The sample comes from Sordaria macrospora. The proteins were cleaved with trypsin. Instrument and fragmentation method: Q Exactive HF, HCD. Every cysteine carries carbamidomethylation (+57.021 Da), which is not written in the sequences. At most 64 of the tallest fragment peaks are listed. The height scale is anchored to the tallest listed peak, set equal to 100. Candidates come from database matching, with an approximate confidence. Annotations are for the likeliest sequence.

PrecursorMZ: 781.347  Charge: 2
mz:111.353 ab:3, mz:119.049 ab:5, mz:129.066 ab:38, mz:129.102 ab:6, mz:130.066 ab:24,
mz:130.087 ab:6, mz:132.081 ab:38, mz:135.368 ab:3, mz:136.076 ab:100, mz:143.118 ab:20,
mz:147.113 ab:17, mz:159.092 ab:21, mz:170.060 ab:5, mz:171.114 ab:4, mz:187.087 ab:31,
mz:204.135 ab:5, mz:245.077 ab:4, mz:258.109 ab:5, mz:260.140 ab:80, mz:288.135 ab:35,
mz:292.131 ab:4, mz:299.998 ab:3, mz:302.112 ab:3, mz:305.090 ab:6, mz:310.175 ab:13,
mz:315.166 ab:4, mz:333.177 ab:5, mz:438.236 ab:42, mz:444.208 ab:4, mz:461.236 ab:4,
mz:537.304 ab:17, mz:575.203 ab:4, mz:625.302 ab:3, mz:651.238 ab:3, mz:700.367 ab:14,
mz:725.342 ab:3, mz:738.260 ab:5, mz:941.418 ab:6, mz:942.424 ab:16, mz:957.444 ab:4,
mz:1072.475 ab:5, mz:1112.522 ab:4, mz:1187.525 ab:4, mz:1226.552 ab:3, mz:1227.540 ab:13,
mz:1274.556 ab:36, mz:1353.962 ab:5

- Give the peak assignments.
    136.08 imm. Y
  260.14 a2
  438.24 y4
  129.07 int(GA)
  1274.56 y11
  288.14 b2
  159.09 imm. W
  537.30 y5
  147.11 y1
  700.37 y6
  310.18 y2
  129.10 y1-H2O
  130.09 y1-NH3
  258.11 int(EQ)
  1187.53 y10
  245.08 int(DE)
  292.13 int(QY)

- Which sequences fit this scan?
  TWSDDEQYVGAYK
Estimated confidence: 0.98